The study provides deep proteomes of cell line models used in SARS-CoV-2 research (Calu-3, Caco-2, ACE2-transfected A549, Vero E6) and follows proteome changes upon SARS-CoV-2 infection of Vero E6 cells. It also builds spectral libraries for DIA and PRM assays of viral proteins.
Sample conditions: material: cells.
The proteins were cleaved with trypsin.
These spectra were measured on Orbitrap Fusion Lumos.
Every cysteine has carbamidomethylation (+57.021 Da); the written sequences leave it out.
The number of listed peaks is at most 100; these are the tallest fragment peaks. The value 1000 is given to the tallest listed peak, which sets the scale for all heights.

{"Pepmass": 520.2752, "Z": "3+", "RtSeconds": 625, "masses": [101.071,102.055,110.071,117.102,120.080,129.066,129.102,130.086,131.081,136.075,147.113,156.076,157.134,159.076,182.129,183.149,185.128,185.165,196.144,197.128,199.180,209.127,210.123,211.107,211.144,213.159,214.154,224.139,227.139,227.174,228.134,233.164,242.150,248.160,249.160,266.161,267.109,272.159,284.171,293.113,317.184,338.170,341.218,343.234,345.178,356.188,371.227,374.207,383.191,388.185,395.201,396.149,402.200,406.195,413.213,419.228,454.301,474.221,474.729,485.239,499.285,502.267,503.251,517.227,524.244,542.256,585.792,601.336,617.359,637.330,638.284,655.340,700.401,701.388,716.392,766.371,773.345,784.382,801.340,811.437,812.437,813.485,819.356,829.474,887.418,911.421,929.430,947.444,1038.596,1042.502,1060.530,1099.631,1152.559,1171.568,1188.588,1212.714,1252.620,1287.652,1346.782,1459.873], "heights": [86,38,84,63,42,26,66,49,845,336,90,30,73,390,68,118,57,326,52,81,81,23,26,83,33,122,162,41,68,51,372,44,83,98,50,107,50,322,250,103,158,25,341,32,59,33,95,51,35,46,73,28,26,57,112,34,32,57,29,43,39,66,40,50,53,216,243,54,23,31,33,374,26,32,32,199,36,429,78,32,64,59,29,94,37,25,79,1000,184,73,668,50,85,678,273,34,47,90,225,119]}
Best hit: SALVQIYELEEHK
P(correct): 0.99
Lower-ranked matches: -
Molecular formula: C70H111N17O23 | Calculated mass: 1557.8039 Da | Mass error: -0.1 ppm | Share of listed intensity explained: 74% | Cleavages seen: 11 of 12 | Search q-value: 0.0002 | Stretches of unproven order: S1-A2
Ion assignments:
mz,ion
101.071,immonium Q
102.055,immonium E
110.071,immonium H
129.102,y1-H2O
130.086,y1-NH3
131.081,a2
136.075,immonium Y
147.113,y1
157.134,internal AL-CO
159.076,b2
185.128,internal AL
185.165,internal LV-CO
213.159,internal LV
214.154,internal QI-CO
228.134,internal VQ
242.150,internal QI
266.161,y2-H2O
267.109,internal EH
272.159,b3
284.171,y2
293.113,internal YE
341.218,internal LVQ
343.234,a4
371.227,b4
388.185,internal IYE-H2O
395.201,y3-H2O
396.149,internal EEH
406.195,internal IYE
413.213,y3
454.301,internal LVQI
474.221,y7(2+)
499.285,b5
524.244,y4-H2O
542.256,y4
585.792,y9-H2O(2+)
637.330,y5-H2O
655.340,y5
766.371,y6-H2O
784.382,y6
929.430,y7-H2O
947.444,y7
1060.530,y8
1171.568,y9-NH3
1188.588,y9
1287.652,y10